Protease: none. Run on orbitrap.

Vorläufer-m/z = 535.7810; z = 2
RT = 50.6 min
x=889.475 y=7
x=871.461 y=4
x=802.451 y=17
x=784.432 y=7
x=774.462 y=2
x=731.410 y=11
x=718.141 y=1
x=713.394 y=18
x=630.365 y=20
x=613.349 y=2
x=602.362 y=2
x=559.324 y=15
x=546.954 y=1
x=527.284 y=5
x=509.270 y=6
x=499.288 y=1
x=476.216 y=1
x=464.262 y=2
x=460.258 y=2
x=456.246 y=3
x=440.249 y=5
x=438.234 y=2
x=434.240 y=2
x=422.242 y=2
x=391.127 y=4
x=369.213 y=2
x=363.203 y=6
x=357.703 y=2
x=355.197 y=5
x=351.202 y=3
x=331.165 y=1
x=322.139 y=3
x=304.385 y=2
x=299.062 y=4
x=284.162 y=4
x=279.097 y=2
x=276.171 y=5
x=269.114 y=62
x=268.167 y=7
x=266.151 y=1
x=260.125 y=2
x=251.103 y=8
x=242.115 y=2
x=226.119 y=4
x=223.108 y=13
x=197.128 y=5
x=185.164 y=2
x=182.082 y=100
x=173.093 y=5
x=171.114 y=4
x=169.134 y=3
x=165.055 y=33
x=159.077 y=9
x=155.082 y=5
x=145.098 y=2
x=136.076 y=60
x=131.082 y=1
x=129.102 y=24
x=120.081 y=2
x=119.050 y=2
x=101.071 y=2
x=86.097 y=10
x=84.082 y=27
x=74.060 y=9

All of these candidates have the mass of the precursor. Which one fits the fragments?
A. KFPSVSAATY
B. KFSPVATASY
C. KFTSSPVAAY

Answer B: KFSPVATASY.

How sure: 99%
Annotation:
- 182.08: y1 +Y
- 269.11: y2 +S
- 276.17: b2 +KF
- 363.20: b3 +S
- 460.26: b4 +P
- 559.32: b5 +V
- 630.37: b6 +A
- 731.41: b7 +T
- 802.45: b8 +A
- 889.48: b9 +S
- 251.10: y2-H2O
- 322.14: y3-H2O
- 713.39: b7-H2O
- 784.43: b8-H2O
- 871.46: b9-H2O
- 131.08: int AS-CO
- 145.10: int AT-CO
- 155.08: int AT-H2O
- 159.08: int AS
- 169.13: int PV-CO
- 171.11: int VA
- 173.09: int AT
- 197.13: int PV
- 242.12: int TAS-H2O
- 260.13: int TAS
- 266.15: int SPV-H2O
- 268.17: int PVA
- 284.16: int SPV
- 355.20: int SPVA
- 369.21: int PVAT
- 440.25: int PVATA
- 527.28: int PVATAS
- 74.06: imm. T
- 84.08: imm. K-NH3
- 120.08: imm. F
- 136.08: imm. Y